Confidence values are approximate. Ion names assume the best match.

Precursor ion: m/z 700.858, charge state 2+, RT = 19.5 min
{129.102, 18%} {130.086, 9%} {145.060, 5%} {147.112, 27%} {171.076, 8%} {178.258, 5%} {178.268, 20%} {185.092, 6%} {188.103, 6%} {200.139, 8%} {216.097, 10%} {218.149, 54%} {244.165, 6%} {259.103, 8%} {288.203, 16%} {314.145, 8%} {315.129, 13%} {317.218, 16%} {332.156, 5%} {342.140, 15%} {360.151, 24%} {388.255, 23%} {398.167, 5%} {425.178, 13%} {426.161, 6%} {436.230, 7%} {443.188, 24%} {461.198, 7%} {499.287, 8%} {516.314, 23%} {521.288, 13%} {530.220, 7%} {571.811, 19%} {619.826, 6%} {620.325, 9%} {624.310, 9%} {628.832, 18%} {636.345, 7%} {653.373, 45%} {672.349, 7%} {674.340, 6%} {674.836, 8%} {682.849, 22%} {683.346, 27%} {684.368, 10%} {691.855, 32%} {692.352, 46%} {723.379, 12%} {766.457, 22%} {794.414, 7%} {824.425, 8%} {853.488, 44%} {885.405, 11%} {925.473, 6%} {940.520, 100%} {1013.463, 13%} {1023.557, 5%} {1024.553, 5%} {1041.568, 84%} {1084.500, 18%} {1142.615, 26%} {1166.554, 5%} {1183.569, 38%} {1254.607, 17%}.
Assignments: y1 (147.112); y2 (218.149); y3 (317.218); y4 (388.255); y5 (516.314); y6 (653.373); y7 (766.457); y8 (853.488); y9 (940.520); y10 (1041.568); y10++ (521.288); y11 (1142.615); y11++ (571.811); y12++ (628.832); y13++ (672.349); b2 (145.060); b3 (259.103); b4 (360.151); b5 (461.198); b9 (885.405); b10 (1013.463); b11 (1084.500); b12 (1183.569); b13 (1254.607); y1-H2O (129.102); y1-NH3 (130.086); y2-H2O (200.139); y5-NH3 (499.287); y6-NH3 (636.345); y10-H2O (1023.557); y12-H2O++ (619.826); y12-NH3++ (620.325); b4-H2O (342.140); b5-H2O (443.188); b6-H2O (530.220); a4 (332.156); prec-H2O++ (691.855); prec-NH3++ (692.352); internal-NT-CO (188.103); internal-NT (216.097); internal-HQAV (436.230); y10-H2O 13C (1024.553)
Best match: GSNTTSSLHQAVAK [99%]
Theoretical neutral mass: 1399.7056 Da | Protein: Cytochrome b-c1 complex subunit 2, mitochondrial (UQCRC2, A0A096NHA5) | Location: 302-315 | Measured neutral mass: 1399.701 Da

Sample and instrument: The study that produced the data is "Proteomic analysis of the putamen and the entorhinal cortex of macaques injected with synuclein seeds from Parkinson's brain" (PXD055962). Experimental condition: organism: Papio (baboon). The protein sample was treated with trypsin for digestion. Precursors were fragmented using HCD; instrument: Orbitrap Fusion Lumos.